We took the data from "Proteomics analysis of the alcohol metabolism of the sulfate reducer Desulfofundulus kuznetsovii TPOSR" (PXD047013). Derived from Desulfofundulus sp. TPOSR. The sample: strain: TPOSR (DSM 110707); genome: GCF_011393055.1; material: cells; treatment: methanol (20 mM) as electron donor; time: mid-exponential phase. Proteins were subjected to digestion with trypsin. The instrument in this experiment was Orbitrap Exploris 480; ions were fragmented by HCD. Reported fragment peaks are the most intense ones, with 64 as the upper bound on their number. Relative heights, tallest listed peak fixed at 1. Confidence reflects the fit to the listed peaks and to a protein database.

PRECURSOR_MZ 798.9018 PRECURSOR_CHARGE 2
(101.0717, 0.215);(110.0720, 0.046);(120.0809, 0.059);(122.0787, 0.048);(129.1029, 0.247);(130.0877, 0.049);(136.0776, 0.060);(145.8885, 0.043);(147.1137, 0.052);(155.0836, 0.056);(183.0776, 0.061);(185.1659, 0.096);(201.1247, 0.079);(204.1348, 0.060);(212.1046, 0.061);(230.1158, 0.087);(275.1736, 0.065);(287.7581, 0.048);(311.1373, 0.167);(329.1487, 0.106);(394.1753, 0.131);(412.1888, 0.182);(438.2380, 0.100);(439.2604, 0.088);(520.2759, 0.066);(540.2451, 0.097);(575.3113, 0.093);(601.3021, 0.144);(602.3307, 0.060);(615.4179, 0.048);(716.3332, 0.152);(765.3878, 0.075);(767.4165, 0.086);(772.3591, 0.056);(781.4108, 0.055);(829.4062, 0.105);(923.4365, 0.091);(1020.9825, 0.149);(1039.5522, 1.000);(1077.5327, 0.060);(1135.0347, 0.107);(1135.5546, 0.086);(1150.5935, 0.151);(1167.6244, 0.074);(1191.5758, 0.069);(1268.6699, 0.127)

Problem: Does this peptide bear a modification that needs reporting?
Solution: The answer is no.

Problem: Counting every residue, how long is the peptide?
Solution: Number of residues: 14.

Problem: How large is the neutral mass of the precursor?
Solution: By the relation M = (m/z − 1.00728) × 2, M is 1595.789 Da.

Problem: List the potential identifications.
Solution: EAQTQPLIDYYAGK
Confidence in the match: 99%

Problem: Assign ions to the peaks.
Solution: 101.0717 -> Q immonium, 129.1029 -> y1-H2O, 130.0877 -> y1-NH3, 136.0776 -> Y immonium, 147.1137 -> y1, 183.0776 -> b2-H2O, 204.1348 -> y2, 212.1046 -> int. QT-H2O, 230.1158 -> int. QT, 275.1736 -> y3, 311.1373 -> b3-H2O, 329.1487 -> b3, 412.1888 -> b4-H2O, 438.2380 -> y4, 439.2604 -> int. PLID, 520.2759 -> y9++, 540.2451 -> b5-H2O, 575.3113 -> y10-H2O++, 601.3021 -> y5, 716.3332 -> y6, 765.3878 -> int. PLIDYY, 829.4062 -> y7, 1039.5522 -> y9, 1150.5935 -> y10-NH3, 1167.6244 -> y10, 1268.6699 -> y11

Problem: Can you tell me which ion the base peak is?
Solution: The peak at m/z 1039.5522 is y9: the last 9 residues (PLIDYYAGK), charge 1+.

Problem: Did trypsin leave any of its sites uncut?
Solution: The peptide contains none.

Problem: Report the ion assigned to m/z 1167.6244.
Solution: That's y10 at m/z 1167.6244, in other words the last 10 residues (QPLIDYYAGK), charge 1+.